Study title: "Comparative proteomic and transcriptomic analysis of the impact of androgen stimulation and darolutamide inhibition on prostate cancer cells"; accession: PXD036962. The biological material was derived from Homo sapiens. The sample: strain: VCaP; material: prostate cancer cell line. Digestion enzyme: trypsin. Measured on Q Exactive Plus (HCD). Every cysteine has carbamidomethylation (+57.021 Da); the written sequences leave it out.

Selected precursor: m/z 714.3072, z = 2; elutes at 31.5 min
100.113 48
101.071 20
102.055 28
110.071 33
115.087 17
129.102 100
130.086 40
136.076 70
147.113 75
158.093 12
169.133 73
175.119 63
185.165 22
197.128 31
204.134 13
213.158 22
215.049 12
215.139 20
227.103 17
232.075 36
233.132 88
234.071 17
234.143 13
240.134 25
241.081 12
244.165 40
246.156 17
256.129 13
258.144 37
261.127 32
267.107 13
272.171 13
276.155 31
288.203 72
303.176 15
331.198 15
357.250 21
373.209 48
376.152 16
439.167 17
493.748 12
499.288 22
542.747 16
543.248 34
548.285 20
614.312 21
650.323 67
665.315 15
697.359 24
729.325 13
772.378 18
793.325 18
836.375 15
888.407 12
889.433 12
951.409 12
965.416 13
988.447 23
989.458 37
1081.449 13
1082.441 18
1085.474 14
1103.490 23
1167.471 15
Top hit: M[Oxidation]LDTDGNEM[Oxidation]IEK
Posterior probability: 99%
Formula: C56H94N14O25S2; Calculated mass: 1426.5956 Da; Matched intensity: 32%; Bonds covered: 7 of 11; Source protein: Calcium uptake protein 2, mitochondrial (MICU2, Q8IYU8); Location: 183-194
Peak identities:
  147.113 y1
  276.155 y2
  665.315 y5
  836.375 y7
  951.409 y8
  1167.471 y10
  261.127 b2
  376.152 b3
  129.102 y1-H2O
  130.086 y1-NH3
  258.144 y2-H2O
  772.378 y7-CH4SO
  1103.490 y10-CH4SO
  197.128 b2-CH4SO
  233.132 a2
  102.055 imm. E